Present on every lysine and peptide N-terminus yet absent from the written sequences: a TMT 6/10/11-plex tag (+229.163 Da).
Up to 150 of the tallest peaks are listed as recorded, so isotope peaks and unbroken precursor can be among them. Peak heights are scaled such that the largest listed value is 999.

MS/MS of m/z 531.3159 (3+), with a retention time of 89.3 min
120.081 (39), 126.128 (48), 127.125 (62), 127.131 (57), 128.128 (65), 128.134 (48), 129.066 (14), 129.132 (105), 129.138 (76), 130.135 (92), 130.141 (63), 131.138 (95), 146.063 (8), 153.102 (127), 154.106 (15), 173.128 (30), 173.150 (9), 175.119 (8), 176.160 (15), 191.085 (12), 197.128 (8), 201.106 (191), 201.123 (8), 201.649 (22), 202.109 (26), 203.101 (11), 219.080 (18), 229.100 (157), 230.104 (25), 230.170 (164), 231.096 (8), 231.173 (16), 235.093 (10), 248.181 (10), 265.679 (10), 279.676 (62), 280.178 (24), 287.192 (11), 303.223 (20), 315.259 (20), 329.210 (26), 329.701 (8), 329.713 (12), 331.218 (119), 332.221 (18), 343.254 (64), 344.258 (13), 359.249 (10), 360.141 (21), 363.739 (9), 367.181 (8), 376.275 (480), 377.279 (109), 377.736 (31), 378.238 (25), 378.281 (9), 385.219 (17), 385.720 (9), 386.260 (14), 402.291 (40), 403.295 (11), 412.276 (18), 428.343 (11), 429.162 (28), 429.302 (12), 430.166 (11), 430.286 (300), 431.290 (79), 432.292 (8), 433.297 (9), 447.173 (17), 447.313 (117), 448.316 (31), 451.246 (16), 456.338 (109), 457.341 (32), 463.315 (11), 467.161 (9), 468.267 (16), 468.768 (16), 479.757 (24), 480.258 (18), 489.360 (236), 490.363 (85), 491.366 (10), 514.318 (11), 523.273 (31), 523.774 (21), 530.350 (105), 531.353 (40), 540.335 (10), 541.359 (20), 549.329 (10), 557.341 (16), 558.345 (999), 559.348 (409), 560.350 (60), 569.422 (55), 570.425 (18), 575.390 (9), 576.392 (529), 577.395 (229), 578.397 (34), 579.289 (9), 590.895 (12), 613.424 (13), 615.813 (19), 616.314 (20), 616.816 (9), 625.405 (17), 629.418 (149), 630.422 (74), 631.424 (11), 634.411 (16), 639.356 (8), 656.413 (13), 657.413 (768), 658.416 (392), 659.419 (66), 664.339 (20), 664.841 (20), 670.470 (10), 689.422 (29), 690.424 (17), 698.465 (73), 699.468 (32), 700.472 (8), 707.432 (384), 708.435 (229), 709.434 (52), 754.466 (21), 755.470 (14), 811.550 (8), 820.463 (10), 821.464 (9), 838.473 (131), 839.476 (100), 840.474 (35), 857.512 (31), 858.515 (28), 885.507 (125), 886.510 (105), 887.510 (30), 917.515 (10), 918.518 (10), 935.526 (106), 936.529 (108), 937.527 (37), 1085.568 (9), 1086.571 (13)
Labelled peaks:
126.128	tag reporter
127.125	tag reporter
127.131	tag reporter
128.128	tag reporter
128.134	tag reporter
129.132	tag reporter
129.138	tag reporter
130.135	tag reporter
130.141	tag reporter
131.138	tag reporter
173.128	int(SL-CO)
191.085	int(MS-CO)
197.128	int(VP)
201.106	int(PM-CO)
201.123	int(SL)
202.109	int(PM-CO) 13C
219.080	int(MS)
229.100	int(PM)
230.104	int(PM) 13C
230.170	whole tag
231.173	whole tag 13C
303.223	a1
331.218	b1
332.221	b1 13C
359.249	y1-NH3
360.141	int(PMM)
376.275	y1
377.279	y1 13C
378.281	y1 13C2
402.291	a2
403.295	a2 13C
412.276	b2-H2O
430.286	b2
431.290	b2 13C
432.292	b2 13C2
447.173	int(PMMS)
468.267	y6^2
468.768	y6^2 13C
489.360	y2
490.363	y2 13C
491.366	y2 13C2
540.335	b3-H2O
558.345	b3
559.348	b3 13C
560.350	b3 13C2
576.392	y3
577.395	y3 13C
578.397	y3 13C2
629.418	a4
630.422	a4 13C
631.424	a4 13C2
657.413	b4
658.416	b4 13C
659.419	b4 13C2
689.422	y4-H2O
690.424	y4-H2O 13C
707.432	y4
708.435	y4 13C
709.434	y4 13C2
754.466	b5
755.470	b5 13C
820.463	y5-H2O
821.464	y5-H2O 13C
838.473	y5
839.476	y5 13C
840.474	y5 13C2
857.512	a6
858.515	a6 13C
885.507	b6
886.510	b6 13C
887.510	b6 13C2
917.515	y6-H2O
918.518	y6-H2O 13C
935.526	y6
936.529	y6 13C
937.527	y6 13C2
1085.568	b8-H2O
Top candidate: TVQVPMMSLK
Confidence: 0.99
Modified residues: only the fixed ones; Calculated monoisotopic mass: 1590.9243 Da; Error: +1.0 ppm; Explained intensity: 83%; Cleavages seen: 9 of 9; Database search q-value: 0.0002; Protein match: Serpin 4 (Spn42Da, Q7K8Y5); Protein positions: 227-236; Organism: Drosophila melanogaster; Precursor neutral mass: 1590.926 Da; Stretches of unproven order: none

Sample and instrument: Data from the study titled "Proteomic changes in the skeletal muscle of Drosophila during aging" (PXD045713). In terms of species, the sample is from Drosophila melanogaster. Recorded for this sample: run type: fraction series; strain: w1118; material: thorax (skeletal muscle), male; mixed conditions: age 1 week and 8 weeks; fraction: 11. The digesting enzyme was trypsin. Acquisition details: instrument Orbitrap Fusion, fragmentation HCD.